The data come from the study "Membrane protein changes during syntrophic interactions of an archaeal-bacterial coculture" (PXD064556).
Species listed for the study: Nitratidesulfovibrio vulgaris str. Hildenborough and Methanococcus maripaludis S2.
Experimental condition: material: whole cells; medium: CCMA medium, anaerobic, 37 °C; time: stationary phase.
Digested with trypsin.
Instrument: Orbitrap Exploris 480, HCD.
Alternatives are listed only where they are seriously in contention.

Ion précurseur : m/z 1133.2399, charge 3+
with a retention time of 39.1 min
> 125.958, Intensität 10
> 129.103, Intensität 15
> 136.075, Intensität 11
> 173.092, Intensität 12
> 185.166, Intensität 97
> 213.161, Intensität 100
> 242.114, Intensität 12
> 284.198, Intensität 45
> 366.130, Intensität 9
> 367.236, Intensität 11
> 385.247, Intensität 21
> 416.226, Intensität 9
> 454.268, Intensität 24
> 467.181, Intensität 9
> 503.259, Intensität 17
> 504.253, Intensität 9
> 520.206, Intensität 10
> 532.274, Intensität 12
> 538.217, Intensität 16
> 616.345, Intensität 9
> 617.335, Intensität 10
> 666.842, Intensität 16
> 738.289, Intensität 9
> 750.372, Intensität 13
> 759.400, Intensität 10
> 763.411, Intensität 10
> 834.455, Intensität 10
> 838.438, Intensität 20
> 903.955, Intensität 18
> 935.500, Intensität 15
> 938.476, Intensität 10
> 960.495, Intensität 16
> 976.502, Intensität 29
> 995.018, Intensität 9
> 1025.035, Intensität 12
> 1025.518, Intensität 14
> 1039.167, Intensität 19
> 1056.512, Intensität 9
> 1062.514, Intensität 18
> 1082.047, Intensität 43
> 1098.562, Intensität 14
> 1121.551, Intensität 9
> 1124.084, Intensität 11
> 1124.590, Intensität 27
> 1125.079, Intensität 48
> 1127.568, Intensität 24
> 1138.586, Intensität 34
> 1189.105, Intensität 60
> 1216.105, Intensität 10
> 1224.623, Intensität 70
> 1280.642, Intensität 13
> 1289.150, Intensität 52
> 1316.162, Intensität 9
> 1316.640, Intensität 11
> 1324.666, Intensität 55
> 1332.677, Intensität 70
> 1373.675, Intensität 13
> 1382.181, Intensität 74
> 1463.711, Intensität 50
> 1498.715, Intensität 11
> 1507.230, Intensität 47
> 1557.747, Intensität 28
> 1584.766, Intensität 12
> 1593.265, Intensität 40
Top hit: IVATSYDAEATLNELMGTGKPHYTAFISGPSR [99%]
PTMs: none
Formula: C150H233N39O49S
Error: +9.4 ppm
Bond coverage: 23 of 31
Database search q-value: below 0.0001
Protein: LUD domain-containing protein (DVU_3032, Q726S4)
Location: 153-184
Organism: Nitratidesulfovibrio vulgaris
Fragment assignments: 416.226: y4, 503.259: y5, 616.345: y6, 763.411: y7, 834.455: y8, 935.500: y9, 1098.562: y10, 1332.677: y12, 666.842: y12^2+, 759.400: y14^2+, 838.438: y16^2+, 903.955: y17^2+, 960.495: y18^2+, 1138.586: y21^2+, 1189.105: y22^2+, 1224.623: y23^2+, 1289.150: y24^2+, 1324.666: y25^2+, 1382.181: y26^2+, 1463.711: y27^2+, 1507.230: y28^2+, 1557.747: y29^2+, 1593.265: y30^2+, 1062.514: y30^3+, 213.161: b2, 284.198: b3, 385.247: b4, 750.372: b7, 1082.047: b21^2+, 1216.105: y23-NH3^2+, 1280.642: y24-NH3^2+, 1316.162: y25-NH3^2+, 1373.675: y26-NH3^2+, 1498.715: y28-NH3^2+, 1584.766: y30-NH3^2+, 367.236: b4-H2O, 454.268: b5-H2O, 617.335: b6-H2O, 185.166: a2, 1127.568: prec-NH3^3+, 173.092: internal AT, 242.114: internal SGP, 366.130: internal SYD, 467.181: internal TSYD, 136.075: imm Y